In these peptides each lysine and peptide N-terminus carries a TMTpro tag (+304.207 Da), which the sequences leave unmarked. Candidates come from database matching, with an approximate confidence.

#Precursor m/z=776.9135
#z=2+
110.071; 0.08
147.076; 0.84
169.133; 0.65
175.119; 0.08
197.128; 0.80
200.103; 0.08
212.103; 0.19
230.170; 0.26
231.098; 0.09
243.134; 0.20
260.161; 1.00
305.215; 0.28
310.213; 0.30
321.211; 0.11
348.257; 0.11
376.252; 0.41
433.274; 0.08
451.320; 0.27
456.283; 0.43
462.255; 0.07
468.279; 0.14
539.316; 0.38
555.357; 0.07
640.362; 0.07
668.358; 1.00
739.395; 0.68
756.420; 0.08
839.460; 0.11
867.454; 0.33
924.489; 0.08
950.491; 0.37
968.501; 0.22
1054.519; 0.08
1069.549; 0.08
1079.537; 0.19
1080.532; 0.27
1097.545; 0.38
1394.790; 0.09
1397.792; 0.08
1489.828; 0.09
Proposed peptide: AYEAQTEPVLQ
Assignment confidence: near certain, 99%
Alternatives: n/a
Modifications: only the fixed ones | Chemical formula: C63[13C]7H110N14[15N]2O23 | Theoretical neutral mass: 1551.8105 Da | Precursor error: +1.2 ppm | Share of listed intensity explained: 81% | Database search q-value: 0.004 | Species: Mus musculus | Termini: one end was not made by the enzyme | Order not fixed by the main ion series: P8-V9
Peak assignments: y(2) 260.161; b(3) 668.358; y(1) 147.076; internal PV 197.128; b(4) 739.395; internal PV-CO 169.133; y(4) 456.283; b(1) 376.252; b(7) 1097.545; b(2) 539.316; b(6)-H2O 950.491; b(5) 867.454; internal PVL 310.213; tag ion 305.215; b(6) 968.501; y(2)-NH3 243.134; b(7)-H2O 1079.537; a(5) 839.460; a(1) 348.257; internal TE 231.098; internal AQ 200.103; a(7) 1069.549; a(3) 640.362

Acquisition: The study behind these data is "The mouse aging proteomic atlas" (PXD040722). Taxon: Mus musculus. Protease: trypsin. Note that the instrument was Orbitrap Fusion Lumos.